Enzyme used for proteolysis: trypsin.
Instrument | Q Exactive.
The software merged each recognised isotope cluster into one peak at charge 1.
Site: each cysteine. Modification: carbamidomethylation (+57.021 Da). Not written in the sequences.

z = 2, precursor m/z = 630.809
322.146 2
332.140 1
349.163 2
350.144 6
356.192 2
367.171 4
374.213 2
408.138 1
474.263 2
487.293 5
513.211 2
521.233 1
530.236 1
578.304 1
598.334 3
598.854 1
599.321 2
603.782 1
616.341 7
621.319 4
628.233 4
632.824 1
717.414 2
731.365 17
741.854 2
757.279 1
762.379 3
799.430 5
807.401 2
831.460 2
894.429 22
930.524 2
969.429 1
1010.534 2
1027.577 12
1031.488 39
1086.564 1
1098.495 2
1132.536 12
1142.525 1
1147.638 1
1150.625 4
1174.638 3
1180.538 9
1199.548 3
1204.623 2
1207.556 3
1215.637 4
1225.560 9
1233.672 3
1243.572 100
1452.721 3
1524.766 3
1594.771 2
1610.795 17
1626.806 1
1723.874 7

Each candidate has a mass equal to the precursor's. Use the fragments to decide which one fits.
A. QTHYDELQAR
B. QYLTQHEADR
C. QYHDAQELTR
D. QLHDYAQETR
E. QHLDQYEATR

Option A. Match counts for b and y ions: 9 for A, 1 for B, 1 for C, 1 for D and 1 for E.

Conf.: 0.99
Fragment matches:
349.163: b3-H2O
350.144: b3-NH3
367.171: b3
374.213: y3
408.138: int YDE
487.293: y4
513.211: b4-NH3
530.236: b4
598.334: y5-H2O
616.341: y5
628.233: b5-NH3
731.365: y6
757.279: b6-NH3
894.429: y7
1031.488: y8
1132.536: y9